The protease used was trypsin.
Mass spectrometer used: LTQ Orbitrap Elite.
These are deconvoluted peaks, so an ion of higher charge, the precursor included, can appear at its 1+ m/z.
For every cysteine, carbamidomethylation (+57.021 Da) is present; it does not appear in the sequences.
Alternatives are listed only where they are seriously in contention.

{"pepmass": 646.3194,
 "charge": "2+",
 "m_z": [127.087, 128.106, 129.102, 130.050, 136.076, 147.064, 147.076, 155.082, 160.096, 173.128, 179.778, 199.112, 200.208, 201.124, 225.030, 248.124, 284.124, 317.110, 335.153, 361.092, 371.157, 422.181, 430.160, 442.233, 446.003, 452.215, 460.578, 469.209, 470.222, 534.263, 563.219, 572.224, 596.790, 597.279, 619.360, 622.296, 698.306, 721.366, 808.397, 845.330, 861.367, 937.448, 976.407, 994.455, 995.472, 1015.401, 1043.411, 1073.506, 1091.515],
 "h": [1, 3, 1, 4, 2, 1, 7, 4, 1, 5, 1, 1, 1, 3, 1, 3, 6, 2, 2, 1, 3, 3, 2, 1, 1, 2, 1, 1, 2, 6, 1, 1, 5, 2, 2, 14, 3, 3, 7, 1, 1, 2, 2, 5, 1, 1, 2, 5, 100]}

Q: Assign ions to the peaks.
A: 127.09 [PG-CO internal], 155.08 [PG internal], 173.13 [a2], 201.12 [b2], 284.12 [PGE internal], 335.15 [y2], 371.16 [PGES internal], 422.18 [y3], 470.22 [PGESV internal], 596.79 [y11²⁺], 622.30 [y5], 721.37 [y6], 808.40 [y7], 937.45 [y8], 994.46 [y9], 1073.51 [y10-H2O], 1091.52 [y10]

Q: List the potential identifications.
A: VTPGESVSISCR
Estimated probability: 99%

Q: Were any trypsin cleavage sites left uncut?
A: No site was missed.